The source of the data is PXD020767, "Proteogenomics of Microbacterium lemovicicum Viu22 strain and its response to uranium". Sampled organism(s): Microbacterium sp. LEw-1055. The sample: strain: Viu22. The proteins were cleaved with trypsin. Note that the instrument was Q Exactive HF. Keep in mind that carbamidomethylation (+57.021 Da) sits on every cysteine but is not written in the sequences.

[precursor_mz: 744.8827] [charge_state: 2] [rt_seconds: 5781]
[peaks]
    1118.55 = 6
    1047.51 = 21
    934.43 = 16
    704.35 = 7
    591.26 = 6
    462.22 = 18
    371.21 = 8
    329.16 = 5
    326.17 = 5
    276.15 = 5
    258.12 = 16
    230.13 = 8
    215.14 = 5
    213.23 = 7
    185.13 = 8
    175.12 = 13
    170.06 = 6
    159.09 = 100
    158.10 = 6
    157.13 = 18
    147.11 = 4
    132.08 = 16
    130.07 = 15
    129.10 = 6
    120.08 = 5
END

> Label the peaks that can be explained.
- 129.10: y1-H2O
- 147.11: y1
- 157.13: a2
- 159.09: imm W
- 185.13: b2
- 215.14: internal LT
- 230.13: internal AW-CO
- 258.12: internal AW
- 276.15: y2
- 329.16: internal AWA
- 371.21: b3
- 462.22: y4
- 591.26: y5
- 704.35: y6
- 934.43: y8
- 1047.51: y9
- 1118.55: y10

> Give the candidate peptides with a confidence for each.
  LAWALTELEGEEK (confidence 99%)

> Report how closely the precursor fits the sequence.
Taking 744.8827 as the calculated m/z, the error equals 0.0 ppm.

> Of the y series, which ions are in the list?
y1, y2, y4, y5, y6, y8, y9 and y10.

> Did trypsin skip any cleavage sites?
Zero missed sites.

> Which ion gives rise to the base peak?
The identity of the m/z 159.09 peak is imm W: the immonium ion of tryptophan.